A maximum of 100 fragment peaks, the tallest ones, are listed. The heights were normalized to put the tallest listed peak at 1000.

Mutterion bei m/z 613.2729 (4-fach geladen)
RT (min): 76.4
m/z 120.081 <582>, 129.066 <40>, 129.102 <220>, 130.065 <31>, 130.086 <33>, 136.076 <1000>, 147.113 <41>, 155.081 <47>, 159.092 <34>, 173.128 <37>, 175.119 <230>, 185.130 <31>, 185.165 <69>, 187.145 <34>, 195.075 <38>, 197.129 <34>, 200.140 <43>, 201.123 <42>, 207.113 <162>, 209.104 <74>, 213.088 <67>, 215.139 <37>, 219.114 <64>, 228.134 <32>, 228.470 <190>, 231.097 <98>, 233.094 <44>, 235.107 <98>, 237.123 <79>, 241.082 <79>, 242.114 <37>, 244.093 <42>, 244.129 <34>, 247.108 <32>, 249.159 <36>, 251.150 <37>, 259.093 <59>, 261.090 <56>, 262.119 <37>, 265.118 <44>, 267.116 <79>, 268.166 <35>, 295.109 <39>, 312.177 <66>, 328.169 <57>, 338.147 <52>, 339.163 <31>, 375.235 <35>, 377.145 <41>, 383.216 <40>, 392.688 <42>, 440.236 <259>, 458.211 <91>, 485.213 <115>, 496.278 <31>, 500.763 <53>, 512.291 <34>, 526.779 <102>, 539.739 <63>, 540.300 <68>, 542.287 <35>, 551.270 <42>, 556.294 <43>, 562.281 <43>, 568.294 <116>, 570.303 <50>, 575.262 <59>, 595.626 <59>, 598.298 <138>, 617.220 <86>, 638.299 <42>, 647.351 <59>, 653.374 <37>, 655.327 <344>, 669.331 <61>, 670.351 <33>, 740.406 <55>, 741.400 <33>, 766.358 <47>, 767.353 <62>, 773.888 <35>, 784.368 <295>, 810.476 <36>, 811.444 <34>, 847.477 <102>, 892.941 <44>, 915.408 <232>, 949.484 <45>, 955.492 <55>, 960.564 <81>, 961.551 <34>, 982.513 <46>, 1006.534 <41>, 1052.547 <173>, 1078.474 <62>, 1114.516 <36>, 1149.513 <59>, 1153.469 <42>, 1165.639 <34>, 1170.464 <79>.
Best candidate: EEFNDFDKYIAYMESQGAHR
Probability: 99%
Alternative assignments: none in contention
Elemental formula: C108H152N28O36S; Calculated mass: 2449.0645 Da; Mass error: -0.8 ppm; Explained intensity: 59%; Bond coverage: 11 of 19; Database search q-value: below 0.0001; Source protein: Lysine-specific demethylase 4D (KDM4D, Q6B0I6); Protein positions: 26-45; Neutral mass: 2449.062 Da
Assignments: 120.081 -> immonium F, 129.066 -> int(GA), 136.076 -> immonium Y, 175.119 -> y1, 185.130 -> int(IA), 207.113 -> int(AY-CO), 209.104 -> int(AH), 219.114 -> y6+++, 231.097 -> a2, 233.094 -> int(ME-CO), 235.107 -> int(AY), 241.082 -> b2-H2O, 244.129 -> int(DK), 259.093 -> b2, 261.090 -> int(ME), 262.119 -> int(FN), 267.116 -> int(YM-CO), 295.109 -> int(YM), 312.177 -> y2, 328.169 -> y6++, 377.145 -> int(FND), 383.216 -> y3, 392.688 -> y7++, 440.236 -> y4, 458.211 -> y8++, 539.739 -> y9++, 551.270 -> y5-NH3, 568.294 -> y5, 575.262 -> y10++, 617.220 -> b5-H2O, 638.299 -> y6-NH3, 655.327 -> y6, 766.358 -> y7-H2O, 784.368 -> y7, 915.408 -> y8, 1078.474 -> y9, 1149.513 -> y10, 1170.464 -> b9-H2O

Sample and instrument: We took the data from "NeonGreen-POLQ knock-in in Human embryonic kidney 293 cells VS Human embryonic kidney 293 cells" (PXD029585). Taxon: Homo sapiens. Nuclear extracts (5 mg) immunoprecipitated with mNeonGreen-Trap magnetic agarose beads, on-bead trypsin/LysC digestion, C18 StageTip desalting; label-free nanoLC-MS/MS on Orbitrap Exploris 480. The sample: strain: HEK-293T; material: nuclear extract; extract: mNeonGreen-Trap immunoprecipitation. Digestion: trypsin. Precursors were fragmented using HCD; instrument: Orbitrap Exploris 480.